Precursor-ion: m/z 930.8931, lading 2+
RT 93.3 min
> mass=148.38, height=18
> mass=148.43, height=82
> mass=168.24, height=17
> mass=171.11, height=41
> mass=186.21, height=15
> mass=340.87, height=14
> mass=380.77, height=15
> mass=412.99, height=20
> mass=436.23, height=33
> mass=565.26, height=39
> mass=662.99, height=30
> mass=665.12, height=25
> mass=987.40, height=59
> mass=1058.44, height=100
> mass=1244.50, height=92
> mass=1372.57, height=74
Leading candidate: GLASC(cam)GAWAC(cam)FDEFNR
How sure: strong, 90%
Also possible: n/a
Formula: C80H113N23O25S2
Calculated monoisotopic mass: 1859.7719 Da
Precursor error: -0.2 ppm
Share of listed intensity explained: 46%
Backbone bonds with an ion: 5 of 15
From protein: AAA+ ATPase domain-containing protein (g.36594, A0A1B6F584)
Position in protein: 313-328
Precursor neutral mass: 1859.772 Da
Order not shown by the fragments: G1-L2, A3-C5, G6-W8, C10-E13, F14-R16
Assigned peaks:
171.11: b2+
436.23: y3+
987.40: y7+
1058.44: y8+
1372.57: y11+

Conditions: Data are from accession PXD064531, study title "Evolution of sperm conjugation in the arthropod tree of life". Recorded for this sample: organism: Lepyronia quadrangularis; material: spermatostyles (pooled from several males); extract: SDS-PAGE gel slice, in-gel tryptic digest; fraction: gel slice 1. Digest: trypsin. Which instrument? Orbitrap Fusion Lumos.